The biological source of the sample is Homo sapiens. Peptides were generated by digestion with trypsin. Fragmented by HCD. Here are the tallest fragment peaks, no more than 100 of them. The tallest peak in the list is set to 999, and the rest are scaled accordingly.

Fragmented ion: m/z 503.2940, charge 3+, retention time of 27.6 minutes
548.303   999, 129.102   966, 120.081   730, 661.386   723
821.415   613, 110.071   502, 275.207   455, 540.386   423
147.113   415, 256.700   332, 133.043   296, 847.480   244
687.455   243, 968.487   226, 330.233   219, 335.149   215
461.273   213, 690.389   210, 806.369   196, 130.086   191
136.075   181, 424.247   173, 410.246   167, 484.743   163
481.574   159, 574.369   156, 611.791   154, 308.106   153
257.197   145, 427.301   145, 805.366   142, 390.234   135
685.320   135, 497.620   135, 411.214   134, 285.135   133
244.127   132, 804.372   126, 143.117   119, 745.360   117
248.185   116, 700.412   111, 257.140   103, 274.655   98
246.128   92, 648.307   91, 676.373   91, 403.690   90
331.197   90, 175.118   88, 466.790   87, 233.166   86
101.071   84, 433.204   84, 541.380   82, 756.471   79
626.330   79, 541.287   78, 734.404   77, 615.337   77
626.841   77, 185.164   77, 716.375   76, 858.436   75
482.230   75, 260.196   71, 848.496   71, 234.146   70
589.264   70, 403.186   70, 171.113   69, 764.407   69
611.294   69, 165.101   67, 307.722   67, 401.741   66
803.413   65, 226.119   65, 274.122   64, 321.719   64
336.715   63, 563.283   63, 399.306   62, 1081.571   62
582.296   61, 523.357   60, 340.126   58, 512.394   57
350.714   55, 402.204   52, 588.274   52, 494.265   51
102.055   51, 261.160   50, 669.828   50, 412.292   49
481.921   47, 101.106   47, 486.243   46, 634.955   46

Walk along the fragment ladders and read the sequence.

A precursor at m/z 503.2940 with charge 3+ means a neutral mass of 1506.860 Da.

Here is the y series, read from the C-terminus and starting from water plus a proton (19.018):
y1 147.113: +128.095 = K
y2 275.207: +128.094 = K
y3 390.234: +115.027 = D
y4 461.273: +71.039 = A
y5 548.303: +87.030 = S
y6 661.386: +113.083 = L/I
y7 821.415: +160.029 = C(+57.02)
y8 968.487: +147.072 = F
y9 1081.571: +113.084 = L/I
Mass difference, last y ion to MH+: 426.30 = a gap, left open

b series, reading in from the N-terminus, initial value a proton (1.007):
b2 257.197: +256.190 = maybe K + K
b4 427.301: +170.104 = a mass that would fit A + V, or G + L/I
b5 540.386: +113.085 = L/I
b6 687.455: +147.069 = F
b7 847.480: +160.025 = C(+57.02)

These singly charged ions give only part of the sequence: <256.190><170.104>LFC[Carbamidomethyl]LSADKK. I and L are not distinguished.

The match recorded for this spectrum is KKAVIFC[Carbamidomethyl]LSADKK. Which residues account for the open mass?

256.190 Da is KK, whose residues add up to 256.190.
170.104 Da is AV, whose residues add up to 170.106.
The whole peptide comes to 1506.859 Da, against 1506.860 measured.

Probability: 0.99
Peak identities:
- y5, 548.303
- b2(2+), 129.102
- Imm-F, 120.081
- y6, 661.386
- y7, 821.415
- y2, 275.207
- b5, 540.386
- y1, 147.113
- Imm-C(cam), 133.043
- b7, 847.480
- b6, 687.455
- y8, 968.487
- y4, 461.273
- y12(2+), 690.389
- y1-NH3, 130.086
- b7(2+), 424.247
- y8(2+), 484.743
- int(FC[Carbamidomethyl]), 308.106
- b2, 257.197
- b4, 427.301
- y3, 390.234
- precursor-NH3(3+), 497.620
- y7(2+), 411.214
- int(DK), 244.127
- int(AV-CO), 143.117
- y5(2+), 274.655
- int(C[Carbamidomethyl]L-CO), 246.128
- y6(2+), 331.197
- int(IF-CO), 233.166
- y9(2+), 541.287
- int(AV), 171.113
- y7-H2O, 803.413
- int(C[Carbamidomethyl]L), 274.122
- a4, 399.306
- y9, 1081.571
- b5-NH3, 523.357
- a5, 512.394
- y7-H2O(2+), 402.204
- int(IF), 261.160
- int(KAVI), 412.292
- a1, 101.106